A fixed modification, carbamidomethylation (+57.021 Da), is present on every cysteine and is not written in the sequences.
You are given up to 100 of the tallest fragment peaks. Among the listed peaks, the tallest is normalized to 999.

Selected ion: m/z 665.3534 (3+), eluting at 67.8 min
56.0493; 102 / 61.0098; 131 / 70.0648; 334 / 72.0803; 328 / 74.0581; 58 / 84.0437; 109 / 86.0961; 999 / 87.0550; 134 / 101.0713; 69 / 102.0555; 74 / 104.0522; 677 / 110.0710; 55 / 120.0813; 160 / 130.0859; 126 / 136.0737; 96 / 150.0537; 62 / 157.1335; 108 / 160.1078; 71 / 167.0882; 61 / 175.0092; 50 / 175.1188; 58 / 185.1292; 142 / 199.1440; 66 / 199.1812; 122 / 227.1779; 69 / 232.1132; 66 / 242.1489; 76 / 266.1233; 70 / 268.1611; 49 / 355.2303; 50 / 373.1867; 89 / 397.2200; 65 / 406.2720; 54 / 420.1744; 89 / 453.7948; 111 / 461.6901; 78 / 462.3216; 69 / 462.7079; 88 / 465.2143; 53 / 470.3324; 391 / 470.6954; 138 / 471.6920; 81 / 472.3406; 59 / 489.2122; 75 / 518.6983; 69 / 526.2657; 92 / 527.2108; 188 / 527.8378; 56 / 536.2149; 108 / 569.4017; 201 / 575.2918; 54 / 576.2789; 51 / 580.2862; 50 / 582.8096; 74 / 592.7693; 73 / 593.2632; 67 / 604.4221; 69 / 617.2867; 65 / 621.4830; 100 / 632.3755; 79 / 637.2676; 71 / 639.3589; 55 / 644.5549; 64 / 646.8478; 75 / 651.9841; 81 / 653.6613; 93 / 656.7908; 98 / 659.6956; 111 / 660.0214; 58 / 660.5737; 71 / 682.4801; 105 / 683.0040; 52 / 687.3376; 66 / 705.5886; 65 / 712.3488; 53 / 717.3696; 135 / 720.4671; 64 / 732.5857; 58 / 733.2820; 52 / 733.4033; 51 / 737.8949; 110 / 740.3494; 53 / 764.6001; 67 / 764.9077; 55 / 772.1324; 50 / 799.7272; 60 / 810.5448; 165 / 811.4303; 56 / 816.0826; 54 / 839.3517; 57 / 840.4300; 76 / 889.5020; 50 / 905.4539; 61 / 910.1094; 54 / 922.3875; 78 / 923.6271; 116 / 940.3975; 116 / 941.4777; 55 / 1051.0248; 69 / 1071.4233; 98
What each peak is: y4 (470.3324), y5 (569.4017), y6 (682.4801), y7 (810.5448), y8 (923.6271), y8^2 (462.3216), y9^2 (527.8378), b2 (266.1233), b4 (465.2143), b6 (637.2676), b8 (839.3517), b8^2 (420.1744), b9 (940.3975), b9^2 (470.6954), b10 (1071.4233), b10^2 (536.2149), b11^2 (592.7693), b12^2 (656.7908), y1-NH3 (130.0859), b9-H2O (922.3875), b9-H2O^2 (461.6901), b10-H2O^2 (527.2108), int(LQ) (242.1489), int(LQL) (355.2303), int(MLQ) (373.1867), imm. P (70.0648), imm. V (72.0803), imm. Q-NH3 (84.0437), imm. L/I (86.0961), imm. Q (101.0713), imm. M (104.0522), imm. H (110.0710)
ID: HQAQGDMATMLQLVPLLK (99%)
Monoisotopic mass: 1993.0489 Da
Matched intensity: 51%
Bonds covered: 10 of 17
Protein: Cholesterol side-chain cleavage enzyme, mitochondrial (CYP11A1, P05108)
Location: 361-378
Species: Homo sapiens

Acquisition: The origin of the sample is Homo sapiens. Conditions of this sample: material: kidney explant tissue (formalin-fixed paraffin-embedded); clinical group: diabetic kidney disease. The peptides come from proteins digested with trypsin. The measurements used 6550 iFunnel Q-TOF LC/MS as the mass spectrometer and CID for fragmentation.